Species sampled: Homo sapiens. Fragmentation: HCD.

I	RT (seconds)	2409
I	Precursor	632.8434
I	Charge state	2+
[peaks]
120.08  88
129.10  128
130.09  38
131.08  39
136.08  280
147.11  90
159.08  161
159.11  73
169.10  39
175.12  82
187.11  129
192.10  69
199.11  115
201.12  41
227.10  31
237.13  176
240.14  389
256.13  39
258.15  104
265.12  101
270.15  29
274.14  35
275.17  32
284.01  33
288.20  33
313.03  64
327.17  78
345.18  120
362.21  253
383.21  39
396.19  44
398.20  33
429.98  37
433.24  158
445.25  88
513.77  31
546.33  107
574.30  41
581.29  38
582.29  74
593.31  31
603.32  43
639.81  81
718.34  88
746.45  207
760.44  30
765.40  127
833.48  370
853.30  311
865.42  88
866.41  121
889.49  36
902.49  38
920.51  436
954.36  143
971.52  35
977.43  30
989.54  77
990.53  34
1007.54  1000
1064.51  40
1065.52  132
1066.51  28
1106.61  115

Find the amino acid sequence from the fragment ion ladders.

Precursor: m/z 632.8434; charge: 2+; neutral mass: 1263.672 Da.

The y-ion series, read from the C-terminus, with a start of 19.018 (water plus a proton):
y1 147.11: +128.09 = K
y2 275.17: +128.06 = Q
y3 362.21: +87.04 = S
y4 433.24: +71.03 = A
y5 546.33: +113.09 = L/I
y7 746.45: +200.12 = possibly L/I + S, or T + V
y8 833.48: +87.03 = S
y9 920.51: +87.03 = S
y10 1007.54: +87.03 = S
y11 1106.61: +99.07 = V
Gap from the last y ion to MH+: 158.07 = possibly A + S, or G + T

b ions, from the N-terminus, starting at a proton (1.007):
b2 159.08: +158.07 = possibly A + S, or G + T
b3 258.15: +99.07 = V
b4 345.18: +87.03 = S
b 990.53: +645.35 = unidentified residues
Last b -> MH+ - H2O (whole peptide): 256.14 = possibly K + Q

So far the sequence reads <158.07>VSSS<200.12>LASQK, with masses in place of the unread parts. L stands for leucine or isoleucine, which have the same mass.

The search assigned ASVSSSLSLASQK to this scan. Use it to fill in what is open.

158.07 Da is AS, whose residues add up to 158.069.
200.12 Da is LS, whose residues add up to 200.116.
Calculated mass 1263.667 Da; observed 1263.672 Da.

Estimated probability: 0.99
Annotated peaks:
- y1-H2O, 129.10
- y1-NH3, 130.09
- a2, 131.08
- y1, 147.11
- b2, 159.08
- int. SV-CO, 159.11
- int. SV-H2O, 169.10
- int. SV, 187.11
- int. SL, 201.12
- b3-H2O, 240.14
- int. SVS-H2O, 256.13
- b3, 258.15
- int. SVS, 274.14
- y2, 275.17
- b4-H2O, 327.17
- b4, 345.18
- y3, 362.21
- y4, 433.24
- y5, 546.33
- y7, 746.45
- y8, 833.48
- y9-H2O, 902.49
- y9, 920.51
- y10-H2O, 989.54
- b11, 990.53
- y10, 1007.54
- y11, 1106.61